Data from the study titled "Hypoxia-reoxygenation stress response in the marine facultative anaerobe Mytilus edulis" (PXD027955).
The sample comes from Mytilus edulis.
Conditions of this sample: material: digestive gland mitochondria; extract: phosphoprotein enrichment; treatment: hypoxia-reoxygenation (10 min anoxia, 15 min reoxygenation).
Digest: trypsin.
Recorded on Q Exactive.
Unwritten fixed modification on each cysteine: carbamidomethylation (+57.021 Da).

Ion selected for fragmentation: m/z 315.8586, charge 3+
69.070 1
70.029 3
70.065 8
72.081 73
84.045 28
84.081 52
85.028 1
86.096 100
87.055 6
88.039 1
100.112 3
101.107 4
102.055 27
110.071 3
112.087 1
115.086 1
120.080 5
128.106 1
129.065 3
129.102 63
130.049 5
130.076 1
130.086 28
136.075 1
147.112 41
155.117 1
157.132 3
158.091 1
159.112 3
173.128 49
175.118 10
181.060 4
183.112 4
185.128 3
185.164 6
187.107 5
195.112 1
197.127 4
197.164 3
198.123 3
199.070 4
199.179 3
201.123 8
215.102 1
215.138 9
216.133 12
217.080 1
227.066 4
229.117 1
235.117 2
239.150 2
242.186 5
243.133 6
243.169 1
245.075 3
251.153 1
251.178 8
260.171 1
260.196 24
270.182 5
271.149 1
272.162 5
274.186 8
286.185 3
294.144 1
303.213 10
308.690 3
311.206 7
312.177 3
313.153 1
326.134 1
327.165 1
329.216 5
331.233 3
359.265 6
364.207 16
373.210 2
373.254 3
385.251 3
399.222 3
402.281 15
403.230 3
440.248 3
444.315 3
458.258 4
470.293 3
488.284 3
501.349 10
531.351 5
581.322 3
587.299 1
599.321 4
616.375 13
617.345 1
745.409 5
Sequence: SKLEEVLK [80%] / SKLEEVIK [15%]
Mass alone cannot separate the I and L versions.
Measured neutral mass: 944.554 Da
Peak identities for the first candidate:
ion	m/z
Imm-V	72.081
Imm-E-H2O	84.045
Imm-K-NH3	84.081
Imm-L/I	86.096
Imm-K	101.107
Imm-E	102.055
y1-H2O	129.102
y1-NH3	130.086
y1	147.112
b2-H2O	198.123
b2	216.133
y2-H2O	242.186
y2-NH3	243.169
y2	260.196
b3-H2O	311.206
b3	329.216
y3	359.265
b4-H2O	440.248
b4	458.258
y4-H2O	470.293
b5	587.299
y5	617.345